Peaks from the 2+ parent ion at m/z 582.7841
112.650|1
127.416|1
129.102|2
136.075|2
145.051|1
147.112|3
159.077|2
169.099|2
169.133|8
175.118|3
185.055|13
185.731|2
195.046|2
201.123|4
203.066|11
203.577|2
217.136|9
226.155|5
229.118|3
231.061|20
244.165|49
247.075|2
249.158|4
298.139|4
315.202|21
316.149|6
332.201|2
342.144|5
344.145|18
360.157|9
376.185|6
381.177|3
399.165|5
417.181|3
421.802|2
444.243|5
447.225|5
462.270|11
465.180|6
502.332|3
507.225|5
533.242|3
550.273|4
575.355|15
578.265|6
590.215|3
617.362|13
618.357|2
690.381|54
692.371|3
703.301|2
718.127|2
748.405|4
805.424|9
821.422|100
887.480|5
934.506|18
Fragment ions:
y1-H2O: 129.102
y1: 147.112
internal DI-CO: 201.123
a2: 203.066
y2-H2O: 226.155
internal DI: 229.118
b2: 231.061
y2: 244.165
internal MD: 247.075
y3: 315.202
a3: 316.149
b3: 344.145
internal DIM: 360.157
internal DIF: 376.185
internal DIFA: 447.225
y4: 462.270
internal MDIF: 507.225
y5: 575.355
b5: 590.215
y6: 690.381
b6: 703.301
y7: 821.422
y8: 934.506
Best match: DDIMDIFAPK
Assignment confidence: 0.99
PTMs: none
Share of listed intensity explained: 73%
Cleavages seen: 8 of 9
Source protein: Heptaprenyl diphosphate synthase component 2 (hepT, A0A0D8FXI8)
Location: 209-218
Measured neutral mass: 1163.554 Da
Stretches of unproven order: none

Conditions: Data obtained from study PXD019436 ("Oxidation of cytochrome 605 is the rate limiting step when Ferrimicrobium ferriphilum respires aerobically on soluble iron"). Derived from Ferrimicrobium acidiphilum DSM 19497. Sample conditions: strain: DSM 19497; material: cells. Digestion protease: trypsin. Mass spectrometer Orbitrap Fusion, fragmentation HCD.